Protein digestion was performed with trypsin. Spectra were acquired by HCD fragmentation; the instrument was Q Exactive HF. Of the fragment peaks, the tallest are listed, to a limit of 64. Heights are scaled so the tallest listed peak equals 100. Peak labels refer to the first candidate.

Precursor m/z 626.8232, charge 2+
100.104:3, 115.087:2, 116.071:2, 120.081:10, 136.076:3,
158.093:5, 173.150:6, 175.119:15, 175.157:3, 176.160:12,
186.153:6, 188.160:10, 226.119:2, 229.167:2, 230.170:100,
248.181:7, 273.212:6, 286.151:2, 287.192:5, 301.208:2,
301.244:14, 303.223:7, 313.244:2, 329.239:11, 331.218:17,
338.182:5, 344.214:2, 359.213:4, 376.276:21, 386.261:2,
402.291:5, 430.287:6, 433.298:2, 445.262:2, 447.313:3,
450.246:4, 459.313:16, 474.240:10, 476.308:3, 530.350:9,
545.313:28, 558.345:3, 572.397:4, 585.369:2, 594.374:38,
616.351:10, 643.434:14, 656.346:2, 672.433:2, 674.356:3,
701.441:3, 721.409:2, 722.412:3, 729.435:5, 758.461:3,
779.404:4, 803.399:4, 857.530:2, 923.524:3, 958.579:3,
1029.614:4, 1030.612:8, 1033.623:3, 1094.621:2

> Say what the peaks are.
175.119: y(1) +R
450.246: y(3) +FQ
779.404: y(6) +LSE
359.213: b(1) +[TMT6plex]-E
474.240: b(2) +D
674.356: b(4) +LS
803.399: b(5) +E
158.093: y(1)-NH3
286.151: y(2)-NH3
656.346: b(4)-H2O
331.218: a(1)
120.081: imm F
230.170: cleaved tag

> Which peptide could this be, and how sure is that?
[TMT6plex]-EDLSEFQR
Confidence in the match: 0.95